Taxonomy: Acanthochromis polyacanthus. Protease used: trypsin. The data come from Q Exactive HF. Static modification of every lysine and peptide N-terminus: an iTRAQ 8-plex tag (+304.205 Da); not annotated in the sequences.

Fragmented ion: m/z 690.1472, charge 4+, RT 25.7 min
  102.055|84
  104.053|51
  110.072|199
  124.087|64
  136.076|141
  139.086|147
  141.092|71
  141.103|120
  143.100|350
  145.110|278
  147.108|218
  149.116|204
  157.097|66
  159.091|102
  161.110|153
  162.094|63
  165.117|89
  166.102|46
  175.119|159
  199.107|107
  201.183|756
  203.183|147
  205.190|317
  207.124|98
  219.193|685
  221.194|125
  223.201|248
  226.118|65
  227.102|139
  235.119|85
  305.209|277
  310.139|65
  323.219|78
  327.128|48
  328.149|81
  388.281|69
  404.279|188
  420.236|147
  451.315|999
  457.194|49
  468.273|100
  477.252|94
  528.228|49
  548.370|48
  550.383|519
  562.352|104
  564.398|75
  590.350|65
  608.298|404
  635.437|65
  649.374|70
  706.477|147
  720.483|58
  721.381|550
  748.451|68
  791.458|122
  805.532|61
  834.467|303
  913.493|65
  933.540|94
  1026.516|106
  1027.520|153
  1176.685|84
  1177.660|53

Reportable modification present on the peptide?
Nope.

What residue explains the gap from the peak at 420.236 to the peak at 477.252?
The gap comes to 57.016. The residue that fits is glycine (G), residue mass 57.021.

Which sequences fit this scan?
  DGMLLVSEKPETEAVVK, very strong

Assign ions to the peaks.
- 102.055: imm. E
- 104.053: imm. M
- 305.209: intact tag
- 310.139: internal-PET-H2O
- 328.149: internal-PET
- 420.236: b1
- 451.315: y1
- 477.252: b2
- 528.228: internal-PETEA
- 550.383: y2
- 608.298: b3
- 649.374: internal-SEK
- 720.483: y4
- 721.381: b4
- 748.451: internal-VSEK
- 791.458: b9^2
- 834.467: b5
- 933.540: b6
- 1176.685: y8

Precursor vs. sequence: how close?
A theoretical m/z of 690.1513 puts the error at -6.0 ppm.

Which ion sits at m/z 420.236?
The identity of the m/z 420.236 peak is b1: the first residue (D), charge 1+.

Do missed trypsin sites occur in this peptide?
Missed sites: 0.

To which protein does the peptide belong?
Spectrin beta chain (A0A3Q1EPW2), residues 1314 to 1330 (shared; other genes: 2).